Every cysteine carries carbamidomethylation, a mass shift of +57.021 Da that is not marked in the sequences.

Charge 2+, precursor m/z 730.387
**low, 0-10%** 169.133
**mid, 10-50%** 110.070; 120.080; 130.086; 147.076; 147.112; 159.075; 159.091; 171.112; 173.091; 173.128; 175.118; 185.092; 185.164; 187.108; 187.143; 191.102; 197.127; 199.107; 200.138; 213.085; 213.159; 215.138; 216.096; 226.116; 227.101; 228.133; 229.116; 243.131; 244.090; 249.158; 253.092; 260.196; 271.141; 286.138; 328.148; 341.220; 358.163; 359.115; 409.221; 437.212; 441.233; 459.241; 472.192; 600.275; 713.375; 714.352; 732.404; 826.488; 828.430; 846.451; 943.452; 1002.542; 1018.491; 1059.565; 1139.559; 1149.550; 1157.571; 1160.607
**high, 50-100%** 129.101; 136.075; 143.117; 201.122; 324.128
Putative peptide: GLETGGVEEVQTIK
Match probability: 99%
Next best: none
Mods: none
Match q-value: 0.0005
Termini: one end was not made by the enzyme
Stretches of unproven order: G1-L2, G6-V7, E8-T12
Peak assignments: 129.101: y1-H2O | 130.086: y1-NH3 | 143.117: a2 | 147.112: y1 | 171.112: b2 | 260.196: y2 | 846.451: y7 | 1002.542: y9 | 1059.565: y10 | 1160.607: y11

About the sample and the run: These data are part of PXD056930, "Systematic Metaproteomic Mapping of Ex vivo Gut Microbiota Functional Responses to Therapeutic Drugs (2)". Conditions of this sample: organism: human gut metagenome; material: feces (ex vivo cultured gut microbiota). The protease here was trypsin. Setup: Orbitrap Exploris 480, HCD.